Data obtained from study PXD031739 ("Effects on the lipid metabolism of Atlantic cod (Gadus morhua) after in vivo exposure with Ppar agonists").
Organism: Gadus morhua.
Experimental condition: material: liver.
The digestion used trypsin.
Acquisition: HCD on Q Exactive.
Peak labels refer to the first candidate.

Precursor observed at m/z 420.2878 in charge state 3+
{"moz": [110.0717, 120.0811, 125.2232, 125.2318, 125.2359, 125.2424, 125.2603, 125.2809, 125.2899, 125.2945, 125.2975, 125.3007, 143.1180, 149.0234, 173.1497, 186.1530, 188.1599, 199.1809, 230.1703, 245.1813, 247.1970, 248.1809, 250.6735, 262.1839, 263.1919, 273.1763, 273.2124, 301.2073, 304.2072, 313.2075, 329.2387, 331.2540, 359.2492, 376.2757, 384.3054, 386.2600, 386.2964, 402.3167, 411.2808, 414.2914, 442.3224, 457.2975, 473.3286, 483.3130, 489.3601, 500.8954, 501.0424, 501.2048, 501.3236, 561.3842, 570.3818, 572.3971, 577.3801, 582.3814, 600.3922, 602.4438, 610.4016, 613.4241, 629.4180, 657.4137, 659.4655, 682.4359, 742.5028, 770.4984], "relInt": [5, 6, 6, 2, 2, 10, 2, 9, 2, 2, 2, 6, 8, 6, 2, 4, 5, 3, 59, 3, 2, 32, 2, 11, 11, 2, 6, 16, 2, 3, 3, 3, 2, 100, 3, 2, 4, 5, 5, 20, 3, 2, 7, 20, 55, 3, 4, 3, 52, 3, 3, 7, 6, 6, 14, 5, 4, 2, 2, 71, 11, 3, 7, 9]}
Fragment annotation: y1 +K[TMT6plex] = 376.28; y2 +I = 489.36; y2++ = 245.18; y3 +L = 602.44; y4 +G = 659.47; b1 +[TMT6plex]-A = 301.21; b2 +L = 414.29; b3 +S = 501.32; b4 +V = 600.39; b5 +G = 657.41; b6 +L = 770.50; y1-NH3 = 359.25; b3-H2O = 483.31; b4-H2O = 582.38; a1 = 273.21; a2 = 386.30; a3 = 473.33; a4 = 572.40; a5 = 629.42; a6 = 742.50; whole tag = 230.17
Sequences that fit:
#1 [TMT6plex]-ALSVGLIK[TMT6plex], high
Theoretical neutral mass: 1257.8426 Da
Precursor error: -0.8 ppm
Intensity explained: 70%
Backbone bonds with an ion: 7 of 7
From protein: 26S proteasome non-ATPase regulatory subunit 13 (psmd13, A0A8C4Z8B4)
Protein's organism: Gadus morhua
Residues whose order the peaks leave open: none